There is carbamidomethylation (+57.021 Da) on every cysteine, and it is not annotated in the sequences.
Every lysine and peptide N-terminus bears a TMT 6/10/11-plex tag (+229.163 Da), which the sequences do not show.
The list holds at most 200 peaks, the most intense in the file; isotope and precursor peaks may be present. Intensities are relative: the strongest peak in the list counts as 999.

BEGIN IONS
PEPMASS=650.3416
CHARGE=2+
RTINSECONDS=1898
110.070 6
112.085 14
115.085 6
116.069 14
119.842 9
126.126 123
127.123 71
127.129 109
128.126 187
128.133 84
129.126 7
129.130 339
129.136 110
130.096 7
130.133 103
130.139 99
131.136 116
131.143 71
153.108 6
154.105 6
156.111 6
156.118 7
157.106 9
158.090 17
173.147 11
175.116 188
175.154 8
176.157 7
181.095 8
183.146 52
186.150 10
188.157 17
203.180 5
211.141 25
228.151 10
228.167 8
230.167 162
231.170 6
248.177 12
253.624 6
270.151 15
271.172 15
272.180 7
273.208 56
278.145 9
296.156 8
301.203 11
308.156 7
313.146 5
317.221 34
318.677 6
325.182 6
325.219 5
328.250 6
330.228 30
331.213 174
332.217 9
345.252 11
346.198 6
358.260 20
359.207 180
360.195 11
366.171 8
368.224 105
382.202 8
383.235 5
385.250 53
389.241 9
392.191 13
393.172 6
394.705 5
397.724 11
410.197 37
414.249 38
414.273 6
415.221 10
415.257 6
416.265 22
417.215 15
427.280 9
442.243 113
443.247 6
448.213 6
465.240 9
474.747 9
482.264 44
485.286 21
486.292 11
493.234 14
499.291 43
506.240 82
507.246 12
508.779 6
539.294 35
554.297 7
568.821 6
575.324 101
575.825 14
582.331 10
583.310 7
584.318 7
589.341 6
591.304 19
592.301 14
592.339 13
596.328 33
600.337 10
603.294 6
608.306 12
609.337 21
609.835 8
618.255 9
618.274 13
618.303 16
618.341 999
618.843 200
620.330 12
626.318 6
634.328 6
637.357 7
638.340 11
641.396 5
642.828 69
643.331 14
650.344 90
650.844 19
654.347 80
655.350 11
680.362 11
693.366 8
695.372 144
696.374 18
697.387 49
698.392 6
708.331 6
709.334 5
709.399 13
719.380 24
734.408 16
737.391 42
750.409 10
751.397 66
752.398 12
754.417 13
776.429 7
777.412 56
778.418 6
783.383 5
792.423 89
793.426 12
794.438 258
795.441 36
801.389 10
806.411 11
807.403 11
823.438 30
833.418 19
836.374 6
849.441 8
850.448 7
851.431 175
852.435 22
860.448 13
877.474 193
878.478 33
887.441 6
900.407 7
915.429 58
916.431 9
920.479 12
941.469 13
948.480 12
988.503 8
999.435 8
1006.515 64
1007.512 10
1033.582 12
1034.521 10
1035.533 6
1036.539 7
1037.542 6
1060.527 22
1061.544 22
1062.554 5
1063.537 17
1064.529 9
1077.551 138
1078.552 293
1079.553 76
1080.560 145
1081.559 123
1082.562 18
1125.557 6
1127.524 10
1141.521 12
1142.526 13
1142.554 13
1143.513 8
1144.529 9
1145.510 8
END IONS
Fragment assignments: 175.116 y1+ +R, 385.250 y3+ +PI, 499.291 y4+ +N, 600.337 y5+ +T, 697.387 y6+ +P, 794.438 y7+ +P, 397.724 y7++, 941.469 y8+ +M(+15.99), 359.207 b1+ +E, 506.240 b2+ +M(+15.99), 603.294 b3+ +P, 801.389 b5+ +PT, 915.429 b6+ +N, 1125.557 b8+ +PI, 157.106 y1-H2O+, 158.090 y1-NH3+, 271.172 y2-NH3+, 368.224 y3-NH3+, 482.264 y4-NH3+, 582.331 y5-H2O+, 583.310 y5-NH3+, 680.362 y6-NH3+, 776.429 y7-H2O+, 777.412 y7-NH3+, 877.474 y8-CH4SO+, 442.243 b2-CH4SO+, 539.294 b3-CH4SO+, 737.391 b5-CH4SO+, 783.383 b5-H2O+, 851.431 b6-CH4SO+, 948.480 b7-CH4SO+, 331.213 a1+, 887.441 a6+, 618.341 precursor-CH4SO++, 650.344 precursor++, 278.145 int PPT-H2O, 296.156 int PPT, 313.146 int PTN, 325.182 int NPI, 410.197 int PPTN, 507.246 int PPTNP, 620.330 int PPTNPI, 112.085 imm(R-NH3), 230.167 tag ion, 126.126 reporter, 127.123 reporter, 127.129 reporter, 128.126 reporter, 128.133 reporter, 129.126 reporter, 129.130 reporter, 129.136 reporter, 130.133 reporter, 130.139 reporter, 131.136 reporter, 131.143 reporter, 231.170 tag ion iso1, 332.217 a1+ iso1, 443.247 b2-CH4SO+ iso1, 618.843 precursor-CH4SO++ iso1, 650.844 precursor++ iso1, 698.392 y6+ iso1, 778.418 y7-NH3+ iso1, 795.441 y7+ iso1, 852.435 b6-CH4SO+ iso1, 878.478 y8-CH4SO+ iso1, 916.431 b6+ iso1
Putative IDs:
- EM(+15.99)PPTNPIR: near certain
Modified residues: oxidation on M2
Monoisotopic mass: 1298.6856 Da
Precursor error: -13.0 ppm
Share of listed intensity explained: 64%
Backbone bonds with an ion: 7 of 8
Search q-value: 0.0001
Species: Mus musculus
Order not shown by the fragments: P7-I8

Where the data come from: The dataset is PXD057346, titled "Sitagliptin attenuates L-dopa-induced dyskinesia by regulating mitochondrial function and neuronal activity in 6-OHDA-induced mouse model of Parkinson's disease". Species: Mus musculus. Proteins were cut into peptides with trypsin. The mass spectrometer used was Orbitrap Exploris 240, with HCD as the fragmentation method.